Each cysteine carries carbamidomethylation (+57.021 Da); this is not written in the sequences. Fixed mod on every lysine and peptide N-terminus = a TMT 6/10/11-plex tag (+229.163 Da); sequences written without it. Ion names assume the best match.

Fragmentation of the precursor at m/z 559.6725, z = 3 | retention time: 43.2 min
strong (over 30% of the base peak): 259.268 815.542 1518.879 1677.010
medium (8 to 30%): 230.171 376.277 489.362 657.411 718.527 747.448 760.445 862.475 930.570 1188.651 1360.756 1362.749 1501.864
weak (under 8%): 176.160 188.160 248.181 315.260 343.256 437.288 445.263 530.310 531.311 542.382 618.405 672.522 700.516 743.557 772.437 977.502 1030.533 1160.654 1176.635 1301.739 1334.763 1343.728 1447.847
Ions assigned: [(376.277, "y1"), (489.362, "y2"), (618.405, "y3"), (747.448, "y4"), (862.475, "y5"), (977.502, "y6"), (1334.763, "y7"), (343.256, "b1"), (700.516, "b2"), (815.542, "b3"), (930.570, "b4"), (530.310, "b5²⁺"), (1188.651, "b6"), (1301.739, "b7"), (315.260, "a1"), (672.522, "a2"), (1160.654, "a6"), (1677.010, "parent"), (230.171, "cleaved tag")]
Best hit: IKN[+0.9840]DEELK
Probability correct: 0.99
Modified residues: deamidation on N3
Elemental formula: C66[13C]12H132N13[15N]3O23
Monoisotopic mass: 1675.9965 Da
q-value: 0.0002
Taxon: Bacillus subtilis
Neutral mass: 1675.996 Da

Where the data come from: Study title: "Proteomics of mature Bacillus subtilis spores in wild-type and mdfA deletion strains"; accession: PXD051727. Sample origin: Bacillus subtilis PY79. Conditions of this sample: strain: PY79; material: mature spores; extract: high pH reversed-phase peptide fraction; fraction: 3. Cleaved with trypsin. The mass spectrometer was Orbitrap Fusion.